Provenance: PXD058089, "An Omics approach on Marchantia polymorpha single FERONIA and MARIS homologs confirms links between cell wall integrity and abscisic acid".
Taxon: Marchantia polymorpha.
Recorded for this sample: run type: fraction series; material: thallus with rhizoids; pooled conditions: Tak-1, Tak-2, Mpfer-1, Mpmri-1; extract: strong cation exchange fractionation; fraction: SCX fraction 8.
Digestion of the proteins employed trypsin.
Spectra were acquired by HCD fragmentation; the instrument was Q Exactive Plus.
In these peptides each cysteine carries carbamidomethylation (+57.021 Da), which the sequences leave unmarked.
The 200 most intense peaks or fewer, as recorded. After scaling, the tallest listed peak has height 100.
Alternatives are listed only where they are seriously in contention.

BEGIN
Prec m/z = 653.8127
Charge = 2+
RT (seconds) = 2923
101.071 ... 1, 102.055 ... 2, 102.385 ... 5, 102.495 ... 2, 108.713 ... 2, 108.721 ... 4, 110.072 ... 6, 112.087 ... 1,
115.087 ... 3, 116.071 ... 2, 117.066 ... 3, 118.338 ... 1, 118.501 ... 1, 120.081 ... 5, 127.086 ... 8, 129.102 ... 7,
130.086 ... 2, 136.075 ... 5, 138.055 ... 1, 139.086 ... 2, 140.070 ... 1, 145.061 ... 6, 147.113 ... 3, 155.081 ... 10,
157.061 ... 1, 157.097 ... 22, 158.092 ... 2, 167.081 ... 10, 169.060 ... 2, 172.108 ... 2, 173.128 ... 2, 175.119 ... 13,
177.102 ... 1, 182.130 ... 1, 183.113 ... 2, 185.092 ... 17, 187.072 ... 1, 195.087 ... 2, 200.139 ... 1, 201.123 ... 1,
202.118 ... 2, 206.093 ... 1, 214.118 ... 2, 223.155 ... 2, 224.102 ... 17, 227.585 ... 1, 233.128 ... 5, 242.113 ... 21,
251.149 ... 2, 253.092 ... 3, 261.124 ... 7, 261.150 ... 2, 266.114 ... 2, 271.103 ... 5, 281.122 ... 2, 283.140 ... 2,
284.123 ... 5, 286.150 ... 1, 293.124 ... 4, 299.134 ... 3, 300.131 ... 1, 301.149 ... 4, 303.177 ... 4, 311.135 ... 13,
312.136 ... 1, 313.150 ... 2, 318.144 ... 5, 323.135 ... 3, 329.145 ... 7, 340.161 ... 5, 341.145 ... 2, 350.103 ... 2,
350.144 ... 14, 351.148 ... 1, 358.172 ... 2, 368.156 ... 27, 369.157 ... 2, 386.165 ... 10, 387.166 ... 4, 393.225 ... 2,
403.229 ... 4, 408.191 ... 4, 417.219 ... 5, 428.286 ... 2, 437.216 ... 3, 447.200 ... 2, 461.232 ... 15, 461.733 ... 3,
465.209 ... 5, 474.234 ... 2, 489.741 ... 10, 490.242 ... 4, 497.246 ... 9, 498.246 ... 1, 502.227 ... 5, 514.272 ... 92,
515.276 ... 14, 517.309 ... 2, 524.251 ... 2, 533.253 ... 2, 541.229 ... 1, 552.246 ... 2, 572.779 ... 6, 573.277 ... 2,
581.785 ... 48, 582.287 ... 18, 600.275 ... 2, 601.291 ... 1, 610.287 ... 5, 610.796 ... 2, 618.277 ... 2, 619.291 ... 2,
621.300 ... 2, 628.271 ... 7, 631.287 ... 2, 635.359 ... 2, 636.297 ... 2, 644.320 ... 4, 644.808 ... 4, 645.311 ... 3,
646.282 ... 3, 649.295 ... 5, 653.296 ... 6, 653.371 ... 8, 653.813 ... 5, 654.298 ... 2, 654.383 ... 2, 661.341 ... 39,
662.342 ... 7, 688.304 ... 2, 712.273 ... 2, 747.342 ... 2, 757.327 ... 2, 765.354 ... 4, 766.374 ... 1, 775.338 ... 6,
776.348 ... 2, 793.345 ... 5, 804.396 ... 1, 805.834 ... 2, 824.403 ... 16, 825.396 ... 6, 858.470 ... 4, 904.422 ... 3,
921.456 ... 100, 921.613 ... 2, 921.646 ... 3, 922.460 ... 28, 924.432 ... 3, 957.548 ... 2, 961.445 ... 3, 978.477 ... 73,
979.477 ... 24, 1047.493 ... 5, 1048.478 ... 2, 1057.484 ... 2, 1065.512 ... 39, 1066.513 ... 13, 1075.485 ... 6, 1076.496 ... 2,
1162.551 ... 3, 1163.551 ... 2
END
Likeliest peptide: SGPSGPYFPNQR (prob. 99%)
Mods: none
Chemical formula: C58H83N17O18
Theoretical neutral mass: 1305.6102 Da
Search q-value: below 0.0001
Protein match: HTH La-type RNA-binding domain-containing protein (AXG93_3932s1120, A0A176VHF9)
Protein positions: 981-992
Protein's organism: Marchantia polymorpha
Order not shown by the fragments: S1-G2
Explained peaks: 101.071: imm(Q), 112.087: imm(R-NH3), 117.066: a2, 120.081: imm(F), 127.086: GP-CO internal, 136.075: imm(Y), 145.061: b2, 155.081: GP internal, 157.097: PS-CO internal, 158.092: y1-NH3, 167.081: PS-H2O internal, 175.119: y1, 185.092: PS internal, 214.118: a3, 224.102: b3-H2O, 233.128: PY-CO internal, 242.113: b3, 261.124: PY internal, 286.150: y2-NH3, 299.134: GPSG internal, 301.149: a4, 303.177: y2, 311.135: b4-H2O, 312.136: b4-H2O+i, 318.144: GPY internal, 329.145: b4, 340.161: PNQ internal, 358.172: a5, 368.156: b5-H2O, 369.157: b5-H2O+i, 386.165: b5, 387.166: b5+i, 408.191: PYF internal, 417.219: y3, 461.232: y7²⁺, 461.733: y7²⁺+i, 465.209: b6-H2O, 489.741: y8²⁺, 490.242: y8²⁺+i, 497.246: y4-NH3, 498.246: y4-NH3+i, 502.227: PSGPY internal, 514.272: y4, 515.276: y4+i, 524.251: y9-H2O²⁺, 533.253: y9²⁺, 572.779: y10-H2O²⁺, 573.277: y10-H2O²⁺+i, 581.785: y10²⁺, 582.287: y10²⁺+i, 601.291: y11-H2O²⁺, 619.291: PYFPN internal, 628.271: b7-H2O, 644.320: y5-NH3, 644.808: prec-H2O²⁺, 645.311: prec-H2O²⁺+i, 646.282: b7, 649.295: PSGPYF internal, 653.813: prec²⁺, 661.341: y5, 662.342: y5+i, 747.342: PYFPNQ internal, 765.354: a8, 775.338: b8-H2O, 776.348: b8-H2O+i, 793.345: b8, 824.403: y6, 904.422: y7-NH3, 921.456: y7, 922.460: y7+i, 961.445: y8-NH3, 978.477: y8, 979.477: y8+i, 1047.493: y9-H2O, 1048.478: y9-NH3, 1065.512: y9, 1066.513: y9+i, 1162.551: y10, 1163.551: y10+i